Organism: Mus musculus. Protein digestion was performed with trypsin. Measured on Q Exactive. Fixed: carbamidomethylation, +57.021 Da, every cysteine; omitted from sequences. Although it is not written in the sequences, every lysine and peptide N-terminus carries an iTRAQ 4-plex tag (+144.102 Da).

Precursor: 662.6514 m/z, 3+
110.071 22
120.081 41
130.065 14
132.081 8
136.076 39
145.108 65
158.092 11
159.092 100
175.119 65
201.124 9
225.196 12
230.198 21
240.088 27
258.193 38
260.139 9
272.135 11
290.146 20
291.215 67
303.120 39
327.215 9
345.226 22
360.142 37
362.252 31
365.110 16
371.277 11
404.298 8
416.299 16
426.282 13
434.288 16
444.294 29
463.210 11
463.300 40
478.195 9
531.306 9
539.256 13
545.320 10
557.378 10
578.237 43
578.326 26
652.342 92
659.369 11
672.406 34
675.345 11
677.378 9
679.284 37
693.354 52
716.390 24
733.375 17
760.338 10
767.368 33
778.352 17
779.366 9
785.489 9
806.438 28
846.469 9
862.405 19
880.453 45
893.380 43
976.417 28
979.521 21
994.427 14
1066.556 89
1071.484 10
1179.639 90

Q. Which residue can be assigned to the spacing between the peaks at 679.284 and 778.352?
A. A gap of 99.068 fits valine (V), residue mass 99.068.

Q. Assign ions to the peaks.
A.
tag ion	145.11
imm W	159.09
y1	291.22
y2-NH3	345.23
y2	362.25
b3	463.21
y3	463.30
b4	578.24
y4	578.33
y5-H2O	675.35
b5	679.28
y5	693.35
b6-H2O	760.34
b6	778.35
y6	806.44
b7	893.38
b8-H2O	976.42
b8	994.43

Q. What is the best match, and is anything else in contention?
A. {"SACDTVDTWLDDTAK": "confident, 99%"}

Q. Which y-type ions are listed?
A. y1, y2, y3, y4, y5 and y6.

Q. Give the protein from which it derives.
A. Cytoplasmic dynein 1 heavy chain 1 (Dync1h1, Q9JHU4), residues 4212 to 4226.

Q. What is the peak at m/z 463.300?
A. mz=463.300; ion=y3; description=the last 3 residues (TAK), charge 1+